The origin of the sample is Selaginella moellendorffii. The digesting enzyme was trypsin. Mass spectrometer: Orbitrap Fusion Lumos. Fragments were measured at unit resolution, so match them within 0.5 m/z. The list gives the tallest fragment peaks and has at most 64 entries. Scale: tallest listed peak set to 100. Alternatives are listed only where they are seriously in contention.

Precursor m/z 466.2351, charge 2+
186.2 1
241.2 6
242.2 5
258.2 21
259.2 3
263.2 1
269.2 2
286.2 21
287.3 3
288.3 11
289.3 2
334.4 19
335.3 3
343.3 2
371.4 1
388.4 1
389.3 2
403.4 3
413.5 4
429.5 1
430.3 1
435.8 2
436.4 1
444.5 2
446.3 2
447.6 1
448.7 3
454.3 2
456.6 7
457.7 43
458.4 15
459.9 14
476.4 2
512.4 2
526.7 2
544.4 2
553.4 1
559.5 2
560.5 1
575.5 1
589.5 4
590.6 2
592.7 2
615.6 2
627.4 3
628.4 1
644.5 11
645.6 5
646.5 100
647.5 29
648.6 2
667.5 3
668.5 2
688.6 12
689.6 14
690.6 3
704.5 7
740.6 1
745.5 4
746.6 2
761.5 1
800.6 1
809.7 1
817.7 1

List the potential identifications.
WVGGEDIR
Probability: 0.95
Also possible: none found

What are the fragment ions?
258.2 is a2; 286.2 is b2; 288.3 is y2; 343.3 is b3; 403.4 is y3; 457.7 is precursor-18^2; 589.5 is y5; 590.6 is y5 iso1; 644.5 is b6; 645.6 is b6 iso1; 646.5 is y6; 647.5 is y6 iso1; 745.5 is y7; 746.6 is y7 iso1

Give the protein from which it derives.
Alpha-1,4 glucan phosphorylase (PHS1, D8SZZ5), residues 206 to 213.

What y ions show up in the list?
y2, y3, y5, y6 and y7.

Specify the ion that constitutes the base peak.
m/z 646.5 represents y6, namely the last 6 residues (GGEDIR), charge 1+.